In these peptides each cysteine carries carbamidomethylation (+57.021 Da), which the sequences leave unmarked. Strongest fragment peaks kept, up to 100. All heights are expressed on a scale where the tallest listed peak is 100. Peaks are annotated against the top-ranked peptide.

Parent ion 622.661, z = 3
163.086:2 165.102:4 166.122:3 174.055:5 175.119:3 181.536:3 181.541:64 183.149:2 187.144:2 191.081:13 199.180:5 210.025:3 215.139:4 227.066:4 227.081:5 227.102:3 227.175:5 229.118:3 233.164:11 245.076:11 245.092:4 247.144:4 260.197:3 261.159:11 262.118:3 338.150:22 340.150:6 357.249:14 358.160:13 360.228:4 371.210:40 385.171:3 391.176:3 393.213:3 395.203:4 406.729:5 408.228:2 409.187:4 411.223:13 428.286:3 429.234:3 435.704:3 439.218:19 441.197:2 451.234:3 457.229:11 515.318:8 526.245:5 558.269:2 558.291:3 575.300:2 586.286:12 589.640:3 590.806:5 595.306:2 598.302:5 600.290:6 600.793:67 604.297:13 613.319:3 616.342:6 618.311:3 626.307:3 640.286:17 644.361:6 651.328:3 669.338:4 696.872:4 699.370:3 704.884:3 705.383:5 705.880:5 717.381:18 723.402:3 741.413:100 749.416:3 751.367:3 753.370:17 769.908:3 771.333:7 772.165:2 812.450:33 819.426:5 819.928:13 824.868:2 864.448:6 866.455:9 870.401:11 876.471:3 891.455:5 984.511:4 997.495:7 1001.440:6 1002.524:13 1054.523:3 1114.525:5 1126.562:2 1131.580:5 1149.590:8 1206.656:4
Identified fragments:
- 260.197: y2 +LK
- 357.249: y3 +P
- 428.286: y4 +A
- 515.318: y5 +S
- 644.361: y6 +E
- 741.413: y7 +P
- 371.210: y7++
- 812.450: y8 +A
- 406.729: y8++
- 1002.524: y9 +W[Trp->Kynurenin]
- 1149.590: y10 +F
- 575.300: y10++
- 705.383: y12++ +FI
- 245.076: b2 +ED
- 358.160: b3 +L
- 457.229: b4 +V
- 604.297: b5 +F
- 717.381: b6 +I
- 864.448: b7 +F
- 1054.523: b8 +W[Trp->Kynurenin]
- 723.402: y7-H2O
- 984.511: y9-H2O
- 1131.580: y10-H2O
- 227.066: b2-H2O
- 340.150: b3-H2O
- 439.218: b4-H2O
- 586.286: b5-H2O
- 699.370: b6-H2O
- 429.234: a4
- 227.102: int(PE)
- 229.118: int(DL)
- 233.164: int(FI-CO)
- 247.144: int(VF)
- 261.159: int(FI)
- 262.118: int(W[Trp->Kynurenin]A)
- 338.150: int(FW[Trp->Kynurenin])
- 360.228: int(LVF)
- 385.171: int(APES)
- 408.228: int(FIF)
- 409.187: int(FW[Trp->Kynurenin]A)
- 451.234: int(IFW[Trp->Kynurenin])
- 595.306: int(PESAPL)
- 598.302: int(FIFW[Trp->Kynurenin])
- 705.880: y12++ isotope
ID: EDLVFIFW[Trp->Kynurenin]APESAPLK (fairly high)
Theoretical neutral mass: 1864.9611 Da; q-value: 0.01; Precursor neutral mass: 1864.961 Da

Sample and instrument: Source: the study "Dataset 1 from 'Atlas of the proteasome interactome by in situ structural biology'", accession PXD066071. This one is from Homo sapiens. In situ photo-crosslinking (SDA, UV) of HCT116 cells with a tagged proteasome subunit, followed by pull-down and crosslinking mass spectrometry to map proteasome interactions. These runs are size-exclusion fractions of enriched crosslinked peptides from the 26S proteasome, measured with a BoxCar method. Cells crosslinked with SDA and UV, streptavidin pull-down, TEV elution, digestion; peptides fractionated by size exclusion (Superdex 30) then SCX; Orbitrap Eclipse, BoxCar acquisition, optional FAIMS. Cleavage enzyme: trypsin. MS/MS acquired on Orbitrap Eclipse.